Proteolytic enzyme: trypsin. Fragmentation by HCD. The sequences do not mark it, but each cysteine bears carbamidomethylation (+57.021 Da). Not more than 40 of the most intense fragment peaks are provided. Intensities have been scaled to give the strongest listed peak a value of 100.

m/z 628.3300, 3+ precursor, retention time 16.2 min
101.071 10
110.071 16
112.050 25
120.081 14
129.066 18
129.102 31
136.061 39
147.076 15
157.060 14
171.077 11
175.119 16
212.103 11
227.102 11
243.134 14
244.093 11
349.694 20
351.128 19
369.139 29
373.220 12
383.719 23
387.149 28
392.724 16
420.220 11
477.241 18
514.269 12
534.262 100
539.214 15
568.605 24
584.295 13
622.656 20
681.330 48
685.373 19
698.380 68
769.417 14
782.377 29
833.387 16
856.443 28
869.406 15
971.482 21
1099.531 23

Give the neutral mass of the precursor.
A neutral mass of 1881.968 Da follows from (m/z − 1.00728) × 3.

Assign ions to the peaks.
101.071 = a1 | 175.119 = y1 | 349.694 = y6^2 | 373.220 = y3 | 383.719 = b7-18^2 | 392.724 = b7^2 | 420.220 = y8-17^2 | 477.241 = y9-18^2 | 514.269 = b9^2 | 584.295 = y5-17 | 622.656 = precursor-17^3 | 685.373 = b6 | 698.380 = y6 | 769.417 = y7 | 856.443 = y8 | 971.482 = y9 | 1099.531 = y10

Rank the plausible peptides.
QRASNKVQDSAPVETPR, probability 99%

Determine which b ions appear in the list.
b6, b7 and b9.